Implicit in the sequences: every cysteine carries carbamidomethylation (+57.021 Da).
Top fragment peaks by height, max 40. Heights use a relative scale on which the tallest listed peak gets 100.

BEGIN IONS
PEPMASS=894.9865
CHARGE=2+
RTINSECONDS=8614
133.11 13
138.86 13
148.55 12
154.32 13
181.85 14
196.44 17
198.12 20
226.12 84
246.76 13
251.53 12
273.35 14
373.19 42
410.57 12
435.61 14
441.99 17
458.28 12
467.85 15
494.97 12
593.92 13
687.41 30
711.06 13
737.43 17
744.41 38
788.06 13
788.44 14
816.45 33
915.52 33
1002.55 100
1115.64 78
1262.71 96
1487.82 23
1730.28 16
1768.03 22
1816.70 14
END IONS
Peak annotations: y6 687.41; y7 816.45; y8 915.52; y9 1002.55; y10 1115.64; y11 1262.71; y13 1487.82; y13 2+ 744.41; int PQ-CO 198.12; int PQ 226.12; int PQF 373.19
Best match: LGMPQFLSVEAQSLLR 90%
Modifications: none | Elemental formula: C80H133N21O23S | Calculated monoisotopic mass: 1787.9604 Da | Precursor error: -1.1 ppm | Cleavages seen: 7 of 15 | Source protein: Ribosomal protein S6 kinase (RPS6KA1, A0A671VA79) | Position in protein: 307-322 | Protein's organism: Sparus aurata | Precursor neutral mass: 1787.958 Da | Residues the ladder does not order: L1-M3, P4-Q5, A11-R16

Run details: The sample was sourced from Sparus aurata. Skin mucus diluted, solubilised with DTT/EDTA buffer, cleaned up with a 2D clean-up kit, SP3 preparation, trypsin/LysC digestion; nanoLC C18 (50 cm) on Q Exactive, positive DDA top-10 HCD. The sample: material: skin mucus; treatment: hypoxia. The proteins underwent trypsin digestion. Mass spectrometer used: Q Exactive.